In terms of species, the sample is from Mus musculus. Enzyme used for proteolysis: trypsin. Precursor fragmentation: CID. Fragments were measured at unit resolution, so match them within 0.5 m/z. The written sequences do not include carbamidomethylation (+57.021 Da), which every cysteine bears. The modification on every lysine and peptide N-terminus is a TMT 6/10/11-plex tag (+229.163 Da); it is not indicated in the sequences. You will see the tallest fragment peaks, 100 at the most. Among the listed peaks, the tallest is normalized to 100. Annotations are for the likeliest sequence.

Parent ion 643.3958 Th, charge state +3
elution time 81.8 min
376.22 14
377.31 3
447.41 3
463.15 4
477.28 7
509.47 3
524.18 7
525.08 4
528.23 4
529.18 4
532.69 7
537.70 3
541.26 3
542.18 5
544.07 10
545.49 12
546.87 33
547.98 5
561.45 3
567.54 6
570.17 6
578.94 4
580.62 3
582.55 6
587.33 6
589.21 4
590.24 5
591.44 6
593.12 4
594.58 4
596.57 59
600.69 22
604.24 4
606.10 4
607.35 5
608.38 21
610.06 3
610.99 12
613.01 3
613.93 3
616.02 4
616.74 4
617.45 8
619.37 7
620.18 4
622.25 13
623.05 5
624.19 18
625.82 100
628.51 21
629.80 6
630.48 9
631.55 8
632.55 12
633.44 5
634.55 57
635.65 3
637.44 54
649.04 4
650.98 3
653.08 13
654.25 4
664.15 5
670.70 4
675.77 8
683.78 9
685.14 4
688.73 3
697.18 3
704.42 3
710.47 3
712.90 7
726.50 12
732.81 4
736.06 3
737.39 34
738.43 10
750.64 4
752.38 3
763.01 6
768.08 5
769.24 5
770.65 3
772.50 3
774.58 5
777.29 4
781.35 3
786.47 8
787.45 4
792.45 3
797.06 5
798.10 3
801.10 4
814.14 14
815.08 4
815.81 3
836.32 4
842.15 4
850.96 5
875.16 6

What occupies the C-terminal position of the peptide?
K, that is, lysine.

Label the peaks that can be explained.
y1 +K at 376.22, y2 +T at 477.28, y3 +F at 624.19, y4 +L at 737.39, y7^2 +NHV at 544.07, b8^2 at 546.87, b9^2 +V at 596.57, b10^2 +L at 653.08, b11^2 +F at 726.50, precursor-H2O^3 at 637.44, y1+i at 377.31, y4+i at 738.43

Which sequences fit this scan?
VLQSIANHVLFTK
Certainty: probable

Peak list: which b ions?
b8, b9, b10 and b11.

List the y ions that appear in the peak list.
y1, y2, y3, y4 and y7.

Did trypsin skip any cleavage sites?
Zero missed sites.

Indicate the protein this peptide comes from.
Neurofibromin (Nf1, Q04690), residues 1447 to 1459.